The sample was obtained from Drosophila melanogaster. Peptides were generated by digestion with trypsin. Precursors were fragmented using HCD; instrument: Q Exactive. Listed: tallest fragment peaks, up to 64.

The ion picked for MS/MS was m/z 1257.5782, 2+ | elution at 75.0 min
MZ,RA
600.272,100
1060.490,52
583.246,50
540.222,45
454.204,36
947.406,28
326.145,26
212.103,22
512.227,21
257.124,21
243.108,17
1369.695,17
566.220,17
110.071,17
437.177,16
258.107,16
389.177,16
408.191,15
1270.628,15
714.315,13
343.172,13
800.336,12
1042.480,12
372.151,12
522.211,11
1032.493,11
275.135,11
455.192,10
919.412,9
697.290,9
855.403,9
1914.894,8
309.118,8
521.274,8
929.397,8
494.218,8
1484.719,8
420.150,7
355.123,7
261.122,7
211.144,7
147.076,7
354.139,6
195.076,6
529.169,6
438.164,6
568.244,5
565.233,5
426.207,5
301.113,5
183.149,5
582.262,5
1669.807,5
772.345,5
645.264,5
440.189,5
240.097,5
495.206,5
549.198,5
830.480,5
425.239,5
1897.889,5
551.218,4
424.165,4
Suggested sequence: EAMAHPYFLPIVN(deam)GQMNPNNQQ (99%)
Theoretical neutral mass: 2513.1468 Da
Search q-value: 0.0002
Protein match: Casein kinase II subunit alpha (CkIIalpha, P08181)
Residues: 315-336
Species: Drosophila melanogaster
Neutral mass: 2513.142 Da
Peak identities: 110.071 -> imm H, 147.076 -> y1, 183.149 -> int. LP-28, 211.144 -> int. LP, 212.103 -> int. NP, 243.108 -> int. NQ, 257.124 -> y2-18, 258.107 -> y2-17, 261.122 -> int. PY, 275.135 -> y2, 301.113 -> int. N(deam)GQ, 326.145 -> int. NPN, 372.151 -> y3-17, 389.177 -> y3, 408.191 -> int. PYF, 425.239 -> int. PIVN(deam), 440.189 -> int. NPNN, 454.204 -> int. PNNQ, 512.227 -> a5, 521.274 -> int. PYFL, 522.211 -> b5-18, 540.222 -> b5, 583.246 -> y5-17, 600.272 -> y5, 697.290 -> y6-17, 714.315 -> y6, 772.345 -> a7, 800.336 -> b7, 919.412 -> a8, 929.397 -> b8-18, 947.406 -> b8, 1032.493 -> a9, 1042.480 -> b9-18, 1060.490 -> b9, 1270.628 -> b11, 1369.695 -> b12, 1484.719 -> b13, 1669.807 -> b15, 1914.894 -> b17